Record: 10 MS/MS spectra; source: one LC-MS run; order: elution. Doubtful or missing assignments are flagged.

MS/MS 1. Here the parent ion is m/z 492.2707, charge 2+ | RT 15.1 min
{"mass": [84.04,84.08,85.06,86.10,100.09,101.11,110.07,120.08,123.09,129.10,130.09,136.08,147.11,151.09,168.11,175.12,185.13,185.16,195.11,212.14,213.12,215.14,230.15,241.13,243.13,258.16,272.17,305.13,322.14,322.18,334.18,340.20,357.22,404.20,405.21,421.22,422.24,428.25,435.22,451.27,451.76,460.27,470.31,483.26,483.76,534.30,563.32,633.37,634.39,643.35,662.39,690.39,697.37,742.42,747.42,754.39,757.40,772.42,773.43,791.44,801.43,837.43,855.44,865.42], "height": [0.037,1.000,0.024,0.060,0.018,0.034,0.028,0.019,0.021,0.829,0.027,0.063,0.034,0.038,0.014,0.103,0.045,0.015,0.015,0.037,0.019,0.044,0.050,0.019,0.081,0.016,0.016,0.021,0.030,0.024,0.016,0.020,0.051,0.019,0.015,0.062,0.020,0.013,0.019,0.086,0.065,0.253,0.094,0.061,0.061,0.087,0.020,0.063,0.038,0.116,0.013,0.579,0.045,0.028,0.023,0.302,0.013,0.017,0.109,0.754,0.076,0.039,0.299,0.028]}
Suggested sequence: KTGYIVM(ox)R, confident, 99%
Annotated peaks: 175.12: y1, 421.22: y3, 534.30: y4, 697.37: y5, 754.39: y6, 855.44: y7, 230.15: b2, 563.32: b5, 662.39: b6, 405.21: b7^2+, 258.16: y2-CH4SO, 305.13: y2-NH3, 357.22: y3-CH4SO, 404.20: y3-NH3, 470.31: y4-CH4SO, 633.37: y5-CH4SO, 690.39: y6-CH4SO, 791.44: y7-CH4SO, 837.43: y7-H2O, 212.14: b2-H2O, 213.12: b2-NH3, 101.11: a1, 634.39: a6, 460.27: prec-CH4SO^2+, 483.26: prec-H2O^2+, 483.76: prec-NH3^2+, 322.14: internal-TGY, 334.18: internal-GYI, 435.22: internal-TGYI, 84.08: immonium K-NH3, 86.10: immonium L/I, 136.08: immonium Y

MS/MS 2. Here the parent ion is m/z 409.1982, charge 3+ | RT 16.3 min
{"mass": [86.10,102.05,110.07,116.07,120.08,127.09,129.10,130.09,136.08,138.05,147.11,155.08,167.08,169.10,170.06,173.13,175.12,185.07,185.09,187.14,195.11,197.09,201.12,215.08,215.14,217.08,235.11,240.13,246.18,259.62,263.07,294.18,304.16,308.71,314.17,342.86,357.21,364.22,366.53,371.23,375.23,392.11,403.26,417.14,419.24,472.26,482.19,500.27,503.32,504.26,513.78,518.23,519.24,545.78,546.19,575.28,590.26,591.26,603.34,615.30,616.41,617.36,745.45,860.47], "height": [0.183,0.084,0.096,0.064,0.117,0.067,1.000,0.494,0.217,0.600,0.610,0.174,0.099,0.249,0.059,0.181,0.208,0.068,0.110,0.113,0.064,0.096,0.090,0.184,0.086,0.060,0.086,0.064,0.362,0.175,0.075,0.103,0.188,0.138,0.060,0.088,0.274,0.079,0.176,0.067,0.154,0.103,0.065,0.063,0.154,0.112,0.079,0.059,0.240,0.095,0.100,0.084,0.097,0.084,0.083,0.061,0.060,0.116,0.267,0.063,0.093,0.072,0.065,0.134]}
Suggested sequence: AM(ox)M(ox)DELKEVK, confident, 99%
Annotated peaks: 147.11: y1, 246.18: y2, 375.23: y3, 503.32: y4, 616.41: y5, 308.71: y5^2+, 745.45: y6, 860.47: y7, 504.26: y8^2+, 129.10: y1-H2O, 130.09: y1-NH3, 357.21: y3-H2O, 364.22: y6-H2O^2+, 472.26: y8-CH4SO^2+, 155.08: b2-CH4SO, 417.14: b4-CH4SO, 546.19: b5-CH4SO, 371.23: internal-ELK, 392.11: internal-M(ox)DE, 500.27: internal-ELKE, 86.10: immonium L/I, 102.05: immonium E

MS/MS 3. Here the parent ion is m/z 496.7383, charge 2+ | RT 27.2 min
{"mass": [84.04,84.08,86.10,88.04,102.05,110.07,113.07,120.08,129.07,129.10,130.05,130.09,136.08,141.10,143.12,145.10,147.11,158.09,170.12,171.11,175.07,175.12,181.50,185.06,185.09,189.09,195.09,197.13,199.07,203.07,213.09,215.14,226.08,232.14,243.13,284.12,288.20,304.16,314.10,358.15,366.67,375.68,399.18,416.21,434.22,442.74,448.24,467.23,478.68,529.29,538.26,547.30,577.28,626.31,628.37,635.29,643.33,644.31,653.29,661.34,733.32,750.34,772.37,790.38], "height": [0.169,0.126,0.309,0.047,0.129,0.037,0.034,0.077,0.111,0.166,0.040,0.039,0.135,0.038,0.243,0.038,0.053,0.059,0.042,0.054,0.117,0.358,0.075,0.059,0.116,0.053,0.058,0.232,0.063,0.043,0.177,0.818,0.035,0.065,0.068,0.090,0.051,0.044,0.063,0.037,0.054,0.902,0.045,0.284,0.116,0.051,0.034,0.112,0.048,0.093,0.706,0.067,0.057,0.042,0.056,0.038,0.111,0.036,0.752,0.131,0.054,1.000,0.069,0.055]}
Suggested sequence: EIPDAYER, confident, 99%
Annotated peaks: 175.12: y1, 304.16: y2, 467.23: y3, 538.26: y4, 653.29: y5, 750.34: y6, 375.68: y6^2+, 243.13: b2, 158.09: y1-NH3, 733.32: y6-NH3, 366.67: y6-H2O^2+, 102.05: a1, 215.14: a2, 185.09: internal-PD-CO, 213.09: internal-PD, 284.12: internal-PDA, 84.04: immonium E-H2O, 86.10: immonium L/I, 88.04: immonium D, 136.08: immonium Y

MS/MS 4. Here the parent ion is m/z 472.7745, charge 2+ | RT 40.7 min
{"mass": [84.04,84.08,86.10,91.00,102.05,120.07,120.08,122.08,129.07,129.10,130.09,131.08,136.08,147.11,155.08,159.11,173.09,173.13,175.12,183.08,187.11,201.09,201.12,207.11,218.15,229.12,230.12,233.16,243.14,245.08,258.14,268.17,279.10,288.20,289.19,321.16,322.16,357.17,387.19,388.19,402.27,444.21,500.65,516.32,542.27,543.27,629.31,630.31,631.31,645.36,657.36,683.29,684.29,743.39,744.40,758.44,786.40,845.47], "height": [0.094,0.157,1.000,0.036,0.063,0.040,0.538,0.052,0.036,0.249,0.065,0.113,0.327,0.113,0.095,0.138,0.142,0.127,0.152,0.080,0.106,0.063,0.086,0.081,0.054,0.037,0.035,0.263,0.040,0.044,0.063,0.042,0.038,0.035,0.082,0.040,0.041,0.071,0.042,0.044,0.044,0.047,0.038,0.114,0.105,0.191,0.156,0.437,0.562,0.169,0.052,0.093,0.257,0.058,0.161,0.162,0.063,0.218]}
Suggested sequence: VSLENIAAK, confident, 99%
Annotated peaks: 147.11: y1, 218.15: y2, 289.19: y3, 402.27: y4, 516.32: y5, 645.36: y6, 758.44: y7, 845.47: y8, 187.11: b2, 543.27: b5, 129.10: y1-H2O, 130.09: y1-NH3, 201.12: y2-NH3, 159.11: a2, 357.17: internal-LEN, 444.21: internal-SLEN, 84.04: immonium E-H2O, 84.08: immonium K-NH3, 86.10: immonium L/I, 102.05: immonium E

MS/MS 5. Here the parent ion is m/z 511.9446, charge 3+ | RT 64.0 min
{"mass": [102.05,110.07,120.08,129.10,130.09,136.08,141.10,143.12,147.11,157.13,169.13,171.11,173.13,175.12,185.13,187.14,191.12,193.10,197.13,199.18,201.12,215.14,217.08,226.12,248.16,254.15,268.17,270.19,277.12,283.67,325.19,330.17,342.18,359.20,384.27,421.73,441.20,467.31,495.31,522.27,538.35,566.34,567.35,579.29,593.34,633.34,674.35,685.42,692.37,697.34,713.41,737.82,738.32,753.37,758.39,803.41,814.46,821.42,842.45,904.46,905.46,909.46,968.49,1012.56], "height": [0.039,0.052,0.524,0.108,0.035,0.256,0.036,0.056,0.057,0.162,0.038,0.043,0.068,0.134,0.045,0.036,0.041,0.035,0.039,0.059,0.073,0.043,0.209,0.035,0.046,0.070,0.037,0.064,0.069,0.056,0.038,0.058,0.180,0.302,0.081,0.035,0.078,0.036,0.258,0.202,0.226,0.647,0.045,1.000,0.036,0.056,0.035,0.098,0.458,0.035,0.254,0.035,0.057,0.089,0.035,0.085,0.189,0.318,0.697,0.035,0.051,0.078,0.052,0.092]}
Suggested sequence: RLPQAFEIGYPSR, confident, 99%
Annotated peaks: 175.12: y1, 359.20: y3, 522.27: y4, 579.29: y5, 692.37: y6, 821.42: y7, 968.49: y8, 270.19: b2, 495.31: b4, 248.16: b4^2+, 566.34: b5, 283.67: b5^2+, 713.41: b6, 842.45: b7, 421.73: b7^2+, 1012.56: b9, 342.18: y3-NH3, 803.41: y7-H2O, 467.31: a4, 538.35: a5, 685.42: a6, 814.46: a7, 143.12: internal-IG-CO, 171.11: internal-IG, 226.12: internal-PQ, 277.12: internal-FE, 102.05: immonium E, 120.08: immonium F, 136.08: immonium Y

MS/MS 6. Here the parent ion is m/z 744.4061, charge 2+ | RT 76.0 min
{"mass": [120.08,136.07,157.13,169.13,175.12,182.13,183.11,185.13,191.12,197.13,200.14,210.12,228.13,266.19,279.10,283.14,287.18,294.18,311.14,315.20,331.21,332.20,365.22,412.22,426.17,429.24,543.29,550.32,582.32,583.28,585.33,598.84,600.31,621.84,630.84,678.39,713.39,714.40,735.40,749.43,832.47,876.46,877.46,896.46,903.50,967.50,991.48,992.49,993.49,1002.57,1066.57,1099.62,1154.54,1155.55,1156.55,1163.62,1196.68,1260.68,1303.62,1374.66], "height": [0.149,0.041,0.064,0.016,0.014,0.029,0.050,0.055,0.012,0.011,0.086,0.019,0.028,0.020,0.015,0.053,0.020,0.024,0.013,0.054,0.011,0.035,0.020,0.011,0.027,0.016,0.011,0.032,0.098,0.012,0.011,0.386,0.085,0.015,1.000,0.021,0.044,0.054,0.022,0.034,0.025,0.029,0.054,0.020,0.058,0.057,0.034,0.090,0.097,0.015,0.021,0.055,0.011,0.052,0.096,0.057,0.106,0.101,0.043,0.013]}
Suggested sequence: QVPPVAM(ox)AFTVGVR, confident, 99%
Annotated peaks: 175.12: y1, 331.21: y3, 678.39: y6, 749.43: y7, 896.46: y8, 967.50: y9, 1066.57: y10, 1163.62: y11, 582.32: y11^2+, 1260.68: y12, 630.84: y12^2+, 228.13: b2, 832.47: y8-CH4SO, 903.50: y9-CH4SO, 1002.57: y10-CH4SO, 1099.62: y11-CH4SO, 550.32: y11-CH4SO^2+, 1196.68: y12-CH4SO, 598.84: y12-CH4SO^2+, 621.84: y12-H2O^2+, 210.12: b2-H2O, 200.14: a2, 735.40: prec-H2O^2+, 169.13: internal-VP-CO, 197.13: internal-VP, 294.18: internal-VPP, 365.22: internal-PPVA, 120.08: immonium F

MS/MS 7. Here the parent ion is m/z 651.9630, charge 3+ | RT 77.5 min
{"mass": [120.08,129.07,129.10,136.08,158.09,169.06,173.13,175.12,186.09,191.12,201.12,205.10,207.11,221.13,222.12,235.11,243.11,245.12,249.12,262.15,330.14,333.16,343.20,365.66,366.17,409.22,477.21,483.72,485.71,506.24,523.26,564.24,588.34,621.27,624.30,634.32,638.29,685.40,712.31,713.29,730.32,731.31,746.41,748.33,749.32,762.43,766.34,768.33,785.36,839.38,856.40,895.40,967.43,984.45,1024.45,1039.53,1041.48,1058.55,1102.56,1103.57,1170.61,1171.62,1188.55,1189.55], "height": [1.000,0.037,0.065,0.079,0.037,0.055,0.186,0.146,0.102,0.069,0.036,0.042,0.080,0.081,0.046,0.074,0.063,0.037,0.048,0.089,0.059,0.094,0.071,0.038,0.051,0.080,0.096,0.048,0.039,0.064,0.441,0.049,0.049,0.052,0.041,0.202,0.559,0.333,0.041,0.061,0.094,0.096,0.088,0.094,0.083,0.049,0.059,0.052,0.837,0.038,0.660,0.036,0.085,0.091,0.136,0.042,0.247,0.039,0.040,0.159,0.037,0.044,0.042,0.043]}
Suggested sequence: FSNQSTTFGQAFDNFSR, confident, 99%
Annotated peaks: 175.12: y1, 262.15: y2, 409.22: y3, 523.26: y4, 638.29: y5, 785.36: y6, 856.40: y7, 984.45: y8, 1041.48: y9, 1188.55: y10, 235.11: b2, 477.21: b4, 564.24: b5, 766.34: b7, 158.09: y1-NH3, 245.12: y2-NH3, 506.24: y4-NH3, 621.27: y5-NH3, 768.33: y6-NH3, 967.43: y8-NH3, 483.72: y8-H2O^2+, 1024.45: y9-NH3, 748.33: b7-H2O, 895.40: b8-H2O, 207.11: a2, 186.09: internal-GQ, 205.10: internal-FG, 221.13: internal-TF-CO, 243.11: internal-NQ, 249.12: internal-TF, 330.14: internal-SNQ, 333.16: internal-FGQ, 120.08: immonium F, 1189.55: y10 isotope

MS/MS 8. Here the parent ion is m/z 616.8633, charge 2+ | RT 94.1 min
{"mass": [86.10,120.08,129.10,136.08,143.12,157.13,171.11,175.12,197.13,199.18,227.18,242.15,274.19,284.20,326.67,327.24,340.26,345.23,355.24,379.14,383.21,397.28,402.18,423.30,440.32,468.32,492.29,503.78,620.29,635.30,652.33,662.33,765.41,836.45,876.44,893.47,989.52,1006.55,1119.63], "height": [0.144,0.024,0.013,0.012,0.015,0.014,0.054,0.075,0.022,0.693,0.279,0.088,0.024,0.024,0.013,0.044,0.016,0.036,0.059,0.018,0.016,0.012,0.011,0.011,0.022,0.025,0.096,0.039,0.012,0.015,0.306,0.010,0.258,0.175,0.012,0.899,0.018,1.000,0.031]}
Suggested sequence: LILGALC(cam)FAVR, confident, 99%
Annotated peaks: 175.12: y1, 274.19: y2, 345.23: y3, 492.29: y4, 652.33: y5, 326.67: y5^2+, 765.41: y6, 383.21: y6^2+, 836.45: y7, 893.47: y8, 1006.55: y9, 503.78: y9^2+, 1119.63: y10, 227.18: b2, 340.26: b3, 397.28: b4, 468.32: b5, 635.30: y5-NH3, 876.44: y8-NH3, 989.52: y9-NH3, 199.18: a2, 440.32: a5, 143.12: internal-LG-CO, 171.11: internal-LG, 242.15: internal-LGA, 284.20: internal-ILG, 355.24: internal-ILGA, 379.14: internal-C(cam)FA, 402.18: internal-GALC(cam), 86.10: immonium L/I, 120.08: immonium F

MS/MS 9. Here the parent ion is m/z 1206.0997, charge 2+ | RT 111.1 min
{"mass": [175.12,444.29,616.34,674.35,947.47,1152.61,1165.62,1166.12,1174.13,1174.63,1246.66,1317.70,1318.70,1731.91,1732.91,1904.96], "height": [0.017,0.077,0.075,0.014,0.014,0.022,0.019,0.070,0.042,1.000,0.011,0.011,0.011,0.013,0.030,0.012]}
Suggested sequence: TEVDTFNSSLASLVSSVAQNDVK, tentative, 60%
Annotated peaks: 674.35: y6, 947.47: y9, 1246.66: y12, 1317.70: y13, 1318.70: y13 isotope

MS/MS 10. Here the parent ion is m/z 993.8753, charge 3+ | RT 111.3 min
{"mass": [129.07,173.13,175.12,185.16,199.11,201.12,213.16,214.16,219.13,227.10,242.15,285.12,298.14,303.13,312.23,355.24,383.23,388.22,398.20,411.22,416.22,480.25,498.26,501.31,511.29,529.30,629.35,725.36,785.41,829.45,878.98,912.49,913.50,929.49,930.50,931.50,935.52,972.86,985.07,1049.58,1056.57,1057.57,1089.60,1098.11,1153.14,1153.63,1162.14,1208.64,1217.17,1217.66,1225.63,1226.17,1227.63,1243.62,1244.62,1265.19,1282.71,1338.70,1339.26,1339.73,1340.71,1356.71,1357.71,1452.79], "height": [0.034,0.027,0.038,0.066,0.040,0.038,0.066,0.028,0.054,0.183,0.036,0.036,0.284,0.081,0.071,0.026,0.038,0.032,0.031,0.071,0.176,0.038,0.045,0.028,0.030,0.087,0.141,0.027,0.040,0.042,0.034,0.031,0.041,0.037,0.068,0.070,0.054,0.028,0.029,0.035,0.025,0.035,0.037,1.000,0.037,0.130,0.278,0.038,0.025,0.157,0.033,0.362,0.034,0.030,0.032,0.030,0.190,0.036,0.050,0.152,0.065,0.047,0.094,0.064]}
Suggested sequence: SSQLLQQPEVIVTTVEEVSSNARPLVR, fairly confident, 90%
Annotated peaks: 175.12: y1, 1356.71: y12, 829.45: y15^2+, 878.98: y16^2+, 935.52: y17^2+, 985.07: y18^2+, 1049.58: y19^2+, 1098.11: y20^2+, 1162.14: y21^2+, 1226.17: y22^2+, 1282.71: y23^2+, 1339.26: y24^2+, 303.13: b3, 416.22: b4, 529.30: b5, 785.41: b7, 1338.70: y12-H2O, 1089.60: y20-NH3^2+, 1153.14: y21-H2O^2+, 1153.63: y21-NH3^2+, 1217.17: y22-H2O^2+, 1217.66: y22-NH3^2+, 285.12: b3-H2O, 398.20: b4-H2O, 511.29: b5-H2O, 388.22: a4, 501.31: a5, 173.13: internal-VT-CO, 185.16: internal-VI-CO, 199.11: internal-PE-CO, 201.12: internal-VT, 213.16: internal-VI, 227.10: internal-PE, 242.15: internal-QL, 312.23: internal-VIV, 355.24: internal-QLL

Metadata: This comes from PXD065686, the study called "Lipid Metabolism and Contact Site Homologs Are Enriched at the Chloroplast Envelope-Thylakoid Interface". Organism of origin: Lathyrus oleraceus. Conditions of this sample: material: chloroplast membrane fraction; extract: sucrose gradient membrane fraction, in-gel tryptic digest. The protein sample was treated with trypsin for digestion. Note that the instrument was Orbitrap Eclipse.